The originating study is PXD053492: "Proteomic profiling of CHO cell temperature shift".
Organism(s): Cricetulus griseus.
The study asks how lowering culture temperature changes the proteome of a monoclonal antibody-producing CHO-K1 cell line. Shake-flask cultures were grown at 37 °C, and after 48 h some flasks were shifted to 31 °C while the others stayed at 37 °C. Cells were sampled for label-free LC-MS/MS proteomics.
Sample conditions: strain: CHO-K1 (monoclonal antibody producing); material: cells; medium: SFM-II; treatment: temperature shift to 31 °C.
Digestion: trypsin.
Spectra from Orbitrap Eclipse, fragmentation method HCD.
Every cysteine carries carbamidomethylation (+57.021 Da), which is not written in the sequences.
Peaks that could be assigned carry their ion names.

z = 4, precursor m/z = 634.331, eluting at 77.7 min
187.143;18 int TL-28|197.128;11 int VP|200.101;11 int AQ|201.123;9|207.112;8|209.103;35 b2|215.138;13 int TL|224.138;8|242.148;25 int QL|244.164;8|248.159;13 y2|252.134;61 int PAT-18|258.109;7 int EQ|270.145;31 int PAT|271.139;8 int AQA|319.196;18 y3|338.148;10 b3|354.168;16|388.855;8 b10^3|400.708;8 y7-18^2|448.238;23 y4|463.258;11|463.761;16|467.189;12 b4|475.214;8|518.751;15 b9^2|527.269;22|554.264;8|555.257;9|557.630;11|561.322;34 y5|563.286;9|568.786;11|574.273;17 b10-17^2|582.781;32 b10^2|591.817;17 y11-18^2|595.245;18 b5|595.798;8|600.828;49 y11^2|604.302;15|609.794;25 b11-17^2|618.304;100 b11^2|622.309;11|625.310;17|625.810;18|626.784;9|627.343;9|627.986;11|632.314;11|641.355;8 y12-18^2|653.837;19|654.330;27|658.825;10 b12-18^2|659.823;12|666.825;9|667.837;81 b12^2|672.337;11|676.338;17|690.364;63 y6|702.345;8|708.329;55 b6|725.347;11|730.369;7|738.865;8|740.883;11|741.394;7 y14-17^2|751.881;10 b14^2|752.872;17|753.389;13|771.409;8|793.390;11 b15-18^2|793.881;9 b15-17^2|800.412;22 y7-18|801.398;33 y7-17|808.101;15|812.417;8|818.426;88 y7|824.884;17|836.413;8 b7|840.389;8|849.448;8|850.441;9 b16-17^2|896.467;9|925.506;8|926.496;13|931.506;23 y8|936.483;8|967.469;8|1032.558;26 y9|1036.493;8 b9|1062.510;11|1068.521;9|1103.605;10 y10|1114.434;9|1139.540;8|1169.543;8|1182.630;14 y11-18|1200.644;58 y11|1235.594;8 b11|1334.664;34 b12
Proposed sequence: AHEEQLKEAQAVPATLQELEATK, probability 99%
Modified residues: none
Formula: C109H180N30O39
Share of listed intensity explained: 68%
Cleavages seen: 19 of 22
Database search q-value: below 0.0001
Observed mass: 2533.295 Da
Order not shown by the fragments: A1-H2, E8-A9, T22-K23